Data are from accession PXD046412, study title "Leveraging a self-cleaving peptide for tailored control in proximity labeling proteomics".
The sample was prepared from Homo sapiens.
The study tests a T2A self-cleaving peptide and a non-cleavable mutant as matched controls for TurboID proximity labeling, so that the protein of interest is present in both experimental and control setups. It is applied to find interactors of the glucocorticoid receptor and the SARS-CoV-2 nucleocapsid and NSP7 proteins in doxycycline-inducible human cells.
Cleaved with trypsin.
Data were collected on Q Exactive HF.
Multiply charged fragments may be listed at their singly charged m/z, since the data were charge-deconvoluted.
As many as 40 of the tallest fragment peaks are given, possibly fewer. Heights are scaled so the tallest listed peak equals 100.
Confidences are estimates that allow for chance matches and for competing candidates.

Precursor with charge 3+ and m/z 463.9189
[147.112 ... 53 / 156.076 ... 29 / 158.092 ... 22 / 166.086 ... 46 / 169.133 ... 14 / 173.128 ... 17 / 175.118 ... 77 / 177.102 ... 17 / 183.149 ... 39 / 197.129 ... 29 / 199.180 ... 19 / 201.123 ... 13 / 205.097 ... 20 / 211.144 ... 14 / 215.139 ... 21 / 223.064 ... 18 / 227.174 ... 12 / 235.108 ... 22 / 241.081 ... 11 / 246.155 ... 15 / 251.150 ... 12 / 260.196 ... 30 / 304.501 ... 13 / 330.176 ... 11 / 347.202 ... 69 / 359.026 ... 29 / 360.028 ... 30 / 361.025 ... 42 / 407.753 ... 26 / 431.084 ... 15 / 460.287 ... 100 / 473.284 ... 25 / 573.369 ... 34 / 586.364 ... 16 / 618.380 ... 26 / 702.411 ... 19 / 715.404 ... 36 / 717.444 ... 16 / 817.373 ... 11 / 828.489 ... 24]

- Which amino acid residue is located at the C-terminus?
  Residue: arginine (R).

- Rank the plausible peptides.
  VKEEAMEILTAR (near certain, 99%)

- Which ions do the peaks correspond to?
  175.118: y1, 246.155: y2, 347.202: y3, 460.287: y4, 573.369: y5, 702.411: y6, 817.373: b7, 158.092: y1-NH3, 330.176: y3-NH3, 211.144: b2-NH3

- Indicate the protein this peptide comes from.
  SPATS2-like protein (SPATS2L, Q9NUQ6), residues 278 to 289.

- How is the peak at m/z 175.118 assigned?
  The peak at m/z 175.118 is the ion y1, which here means the last residue (R), charge 1+.